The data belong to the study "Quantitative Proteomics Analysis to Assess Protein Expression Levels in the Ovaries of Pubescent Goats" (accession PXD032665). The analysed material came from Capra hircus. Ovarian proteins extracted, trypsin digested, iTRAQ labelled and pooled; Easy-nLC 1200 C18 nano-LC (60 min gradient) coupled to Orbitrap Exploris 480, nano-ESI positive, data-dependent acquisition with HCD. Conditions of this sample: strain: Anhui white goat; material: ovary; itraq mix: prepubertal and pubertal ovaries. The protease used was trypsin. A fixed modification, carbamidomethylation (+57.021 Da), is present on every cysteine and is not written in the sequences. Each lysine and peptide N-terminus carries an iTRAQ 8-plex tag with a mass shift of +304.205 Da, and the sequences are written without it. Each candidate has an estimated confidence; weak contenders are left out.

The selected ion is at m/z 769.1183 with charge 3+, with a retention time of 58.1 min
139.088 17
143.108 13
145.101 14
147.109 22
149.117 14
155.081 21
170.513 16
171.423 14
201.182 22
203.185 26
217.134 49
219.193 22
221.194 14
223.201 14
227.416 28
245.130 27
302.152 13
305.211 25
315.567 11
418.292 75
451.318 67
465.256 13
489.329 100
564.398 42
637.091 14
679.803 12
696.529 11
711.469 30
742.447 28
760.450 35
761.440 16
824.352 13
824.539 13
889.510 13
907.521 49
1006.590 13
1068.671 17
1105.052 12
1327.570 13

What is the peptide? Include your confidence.
1. IAPSSFVSSGPFLFIK (0.99)

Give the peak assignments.
mz,ion
155.081,internal GP
217.134,internal PF-28
245.130,internal PF
305.211,intact tag
418.292,b1
451.318,y1
489.329,b2
564.398,y2
711.469,y3
742.447,b5-18
760.450,b5
824.539,y4
889.510,b6-18
907.521,b6
1006.590,b7
1068.671,y6

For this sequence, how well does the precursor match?
The expected m/z is 769.1187, making the error -0.5 ppm.

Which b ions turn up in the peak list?
b1, b2, b5, b6 and b7.